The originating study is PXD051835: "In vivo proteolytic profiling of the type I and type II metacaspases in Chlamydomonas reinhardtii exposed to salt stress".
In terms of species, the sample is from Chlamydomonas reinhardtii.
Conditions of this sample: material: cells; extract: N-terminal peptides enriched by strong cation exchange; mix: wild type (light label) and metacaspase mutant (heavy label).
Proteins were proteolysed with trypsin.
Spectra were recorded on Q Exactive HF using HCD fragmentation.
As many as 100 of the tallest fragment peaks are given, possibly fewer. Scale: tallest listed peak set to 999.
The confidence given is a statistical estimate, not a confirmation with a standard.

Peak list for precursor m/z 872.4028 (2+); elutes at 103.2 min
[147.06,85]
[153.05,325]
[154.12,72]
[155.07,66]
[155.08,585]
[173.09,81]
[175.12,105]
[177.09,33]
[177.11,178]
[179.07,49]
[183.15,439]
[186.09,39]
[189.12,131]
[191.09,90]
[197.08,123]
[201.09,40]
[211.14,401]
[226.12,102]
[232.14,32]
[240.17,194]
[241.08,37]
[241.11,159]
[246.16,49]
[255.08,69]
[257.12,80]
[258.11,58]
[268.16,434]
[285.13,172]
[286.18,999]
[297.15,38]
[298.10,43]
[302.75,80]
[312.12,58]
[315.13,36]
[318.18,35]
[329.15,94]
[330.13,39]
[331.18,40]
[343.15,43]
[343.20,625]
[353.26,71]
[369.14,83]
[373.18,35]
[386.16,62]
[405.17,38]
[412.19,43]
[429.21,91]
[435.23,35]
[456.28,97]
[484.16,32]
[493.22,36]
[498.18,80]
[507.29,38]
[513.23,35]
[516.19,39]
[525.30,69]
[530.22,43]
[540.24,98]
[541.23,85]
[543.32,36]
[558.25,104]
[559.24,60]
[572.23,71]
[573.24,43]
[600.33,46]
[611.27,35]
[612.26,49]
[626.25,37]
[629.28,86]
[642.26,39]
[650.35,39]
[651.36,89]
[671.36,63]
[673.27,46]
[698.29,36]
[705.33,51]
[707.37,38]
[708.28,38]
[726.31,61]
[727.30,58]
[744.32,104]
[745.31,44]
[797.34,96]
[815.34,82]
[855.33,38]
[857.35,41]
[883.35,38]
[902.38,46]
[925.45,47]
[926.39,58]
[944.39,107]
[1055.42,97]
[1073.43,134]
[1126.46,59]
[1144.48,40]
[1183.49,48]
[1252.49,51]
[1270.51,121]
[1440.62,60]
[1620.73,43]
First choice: ATAGQEADAEEAGSLGPLG
Match confidence: 0.99
Competing matches: none found
Modified residues: none
Calculated mass: 1742.7959 Da
Precursor error: -2.8 ppm
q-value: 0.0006
Protein match: Uncharacterized protein (CHLRE_10g442350v5, A0A2K3DAL2)
Residues: 331-349
Species: Chlamydomonas reinhardtii
Precursor neutral mass: 1742.791 Da
Annotated peaks: y2 = 189.12 | y3 = 286.18 | y4 = 343.20 | y5 = 456.28 | y6 = 543.32 | y7 = 600.33 | y8 = 671.36 | b2 = 173.09 | b5 = 429.21 | b6 = 558.25 | b7 = 629.28 | b8 = 744.32 | b9 = 815.34 | b10 = 944.39 | b11 = 1073.43 | b12 = 1144.48 | y3-H2O = 268.16 | y6-H2O = 525.30 | b2-H2O = 155.08 | b3-H2O = 226.12 | b5-NH3 = 412.19 | b6-H2O = 540.24 | b6-NH3 = 541.23 | b7-H2O = 611.27 | b7-NH3 = 612.26 | b8-H2O = 726.31 | b8-NH3 = 727.30 | b9-H2O = 797.34 | b10-H2O = 926.39 | b11-H2O = 1055.42 | b12-H2O = 1126.46 | b13-H2O = 1183.49 | b14-H2O = 1270.51 | b16-H2O = 1440.62 | int. PL-CO = 183.15 | int. GQ = 186.09 | int. EA = 201.09 | int. PL = 211.14 | int. AGQ = 257.12 | int. QE = 258.11 | int. AEE-H2O = 312.12 | int. GQE = 315.13 | int. AEE = 330.13 | int. AGQE = 386.16